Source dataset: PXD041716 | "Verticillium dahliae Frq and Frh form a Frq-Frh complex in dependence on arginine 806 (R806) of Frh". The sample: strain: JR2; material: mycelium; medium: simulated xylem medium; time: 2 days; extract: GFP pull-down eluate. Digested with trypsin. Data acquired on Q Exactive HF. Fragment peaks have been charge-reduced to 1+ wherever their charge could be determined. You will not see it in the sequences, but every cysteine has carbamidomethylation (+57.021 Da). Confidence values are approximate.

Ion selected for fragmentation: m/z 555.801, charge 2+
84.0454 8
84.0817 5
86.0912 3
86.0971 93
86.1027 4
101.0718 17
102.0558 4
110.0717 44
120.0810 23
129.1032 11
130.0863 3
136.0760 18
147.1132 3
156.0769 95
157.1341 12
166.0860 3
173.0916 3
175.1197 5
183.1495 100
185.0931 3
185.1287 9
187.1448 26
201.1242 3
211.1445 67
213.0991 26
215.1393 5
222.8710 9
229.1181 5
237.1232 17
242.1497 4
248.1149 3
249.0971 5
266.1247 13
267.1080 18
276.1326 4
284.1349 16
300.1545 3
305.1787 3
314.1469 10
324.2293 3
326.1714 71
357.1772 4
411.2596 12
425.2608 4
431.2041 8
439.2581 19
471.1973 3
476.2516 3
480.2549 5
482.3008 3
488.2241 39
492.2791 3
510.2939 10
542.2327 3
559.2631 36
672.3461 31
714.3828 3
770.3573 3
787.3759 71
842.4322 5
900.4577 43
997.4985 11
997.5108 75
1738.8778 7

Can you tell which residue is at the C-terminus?
It is histidine (H).

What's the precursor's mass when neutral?
The m/z less the proton mass (1.00728), all multiplied by 2, is 1109.587 Da.

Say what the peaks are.
84.0454 (Q-NH3 immonium) | 86.0971 (L/I immonium) | 101.0718 (Q immonium) | 110.0717 (H immonium) | 120.0810 (F immonium) | 156.0769 (y1) | 157.1341 (LA-CO internal) | 183.1495 (a2) | 185.1287 (LA internal) | 201.1242 (LD-CO internal) | 211.1445 (b2) | 229.1181 (LD internal) | 242.1497 (LAG internal) | 266.1247 (y2-H2O) | 267.1080 (y2-NH3) | 276.1326 (FQ internal) | 284.1349 (y2) | 300.1545 (DLA internal) | 324.2293 (b3) | 326.1714 (PLD internal) | 357.1772 (DLAG internal) | 411.2596 (a4) | 431.2041 (y3) | 439.2581 (b4) | 471.1973 (y4-NH3) | 488.2241 (y4) | 510.2939 (PLDLA internal) | 542.2327 (y5-NH3) | 559.2631 (y5) | 672.3461 (y6) | 787.3759 (y7) | 900.4577 (y8) | 997.5108 (y9)

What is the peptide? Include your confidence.
1. IPLDLAGFQH [0.99]

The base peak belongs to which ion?
m/z 183.1495 is identified as a2, representing the first 2 residues (IP), charge 1+, minus CO.

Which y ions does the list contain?
y1, y2, y3, y4, y5, y6, y7, y8 and y9.

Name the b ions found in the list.
b2, b3 and b4.